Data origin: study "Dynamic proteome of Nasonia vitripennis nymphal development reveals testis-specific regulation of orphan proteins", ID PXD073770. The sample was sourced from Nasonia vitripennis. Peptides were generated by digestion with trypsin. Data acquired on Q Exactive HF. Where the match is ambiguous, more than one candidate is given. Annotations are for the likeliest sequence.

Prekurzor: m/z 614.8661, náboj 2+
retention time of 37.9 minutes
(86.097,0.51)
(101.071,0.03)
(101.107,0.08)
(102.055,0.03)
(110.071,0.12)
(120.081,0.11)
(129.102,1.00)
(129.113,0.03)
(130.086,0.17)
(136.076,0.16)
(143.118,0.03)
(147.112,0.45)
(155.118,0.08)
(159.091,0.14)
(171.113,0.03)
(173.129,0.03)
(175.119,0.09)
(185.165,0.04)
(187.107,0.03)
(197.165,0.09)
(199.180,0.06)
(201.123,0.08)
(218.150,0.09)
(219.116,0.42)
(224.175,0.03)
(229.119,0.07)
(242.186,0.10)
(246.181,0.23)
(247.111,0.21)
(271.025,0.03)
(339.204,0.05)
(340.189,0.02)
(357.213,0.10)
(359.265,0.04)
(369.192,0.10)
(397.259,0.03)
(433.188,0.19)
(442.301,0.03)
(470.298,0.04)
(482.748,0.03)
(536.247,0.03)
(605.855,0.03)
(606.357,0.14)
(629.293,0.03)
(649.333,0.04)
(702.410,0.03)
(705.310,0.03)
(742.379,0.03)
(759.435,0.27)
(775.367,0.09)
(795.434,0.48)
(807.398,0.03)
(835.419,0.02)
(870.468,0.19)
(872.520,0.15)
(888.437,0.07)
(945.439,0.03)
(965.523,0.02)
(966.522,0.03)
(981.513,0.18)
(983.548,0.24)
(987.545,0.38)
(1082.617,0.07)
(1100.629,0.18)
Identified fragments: 147.112 y1, 246.181 y2, 359.265 y3, 702.410 y7, 759.435 y8, 872.520 y9, 987.545 y10, 1100.629 y11, 242.186 b2, 357.213 b3, 470.298 b4, 870.468 b9, 983.548 b10, 1082.617 b11, 129.102 y1-H2O, 130.086 y1-NH3, 224.175 b2-H2O, 339.204 b3-H2O, 340.189 b3-NH3, 966.522 b10-NH3, 101.107 a1, 442.301 a4, 605.855 precursor-H2O^2+, 606.357 precursor-NH3^2+, 143.118 int LG-CO, 171.113 int LG, 201.123 int LD-CO, 229.119 int LD, 86.097 immonium L/I
Call: KLDLGTNGAIVK
Estimated probability: 99%
Modifications: none; Theoretical neutral mass: 1227.7187 Da; Error: -0.8 ppm; Intensity explained: 60%; Cleavages seen: 8 of 11; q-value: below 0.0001; Protein match: EndoU domain-containing protein (100123127, A0A7M7TAS4); Residues: 569-580; Measured neutral mass: 1227.718 Da; Order taken from the database: T6-A9